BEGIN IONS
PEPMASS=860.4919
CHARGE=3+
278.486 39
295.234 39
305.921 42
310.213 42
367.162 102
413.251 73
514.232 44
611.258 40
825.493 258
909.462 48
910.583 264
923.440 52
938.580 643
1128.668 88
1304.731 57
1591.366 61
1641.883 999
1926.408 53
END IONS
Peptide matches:
- RGGTIALVGLPPGDFPTPIFDVVLK (prob. 60%)
Precursor neutral mass: 2578.454 Da
Peak identities: y10 = 1128.668, y15 = 1641.883, b9 = 825.493, b9^2 = 413.251, b10 = 938.580, b14 = 1304.731, a10 = 910.583, internal PPGD = 367.162, internal PPGDF = 514.232

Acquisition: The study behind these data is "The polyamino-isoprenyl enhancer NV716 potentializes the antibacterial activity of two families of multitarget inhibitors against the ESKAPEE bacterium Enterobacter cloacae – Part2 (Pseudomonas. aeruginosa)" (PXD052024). This one is from Pseudomonas aeruginosa BWHPSA046. Recorded for this sample: strain: PAO1; material: total cell lysate; extract: streptavidin enrichment of desthiobiotin-clicked proteins. The proteins were cleaved with trypsin. For these measurements the instrument was Q Exactive Plus. These are deconvoluted peaks, so an ion of higher charge, the precursor included, can appear at its 1+ m/z.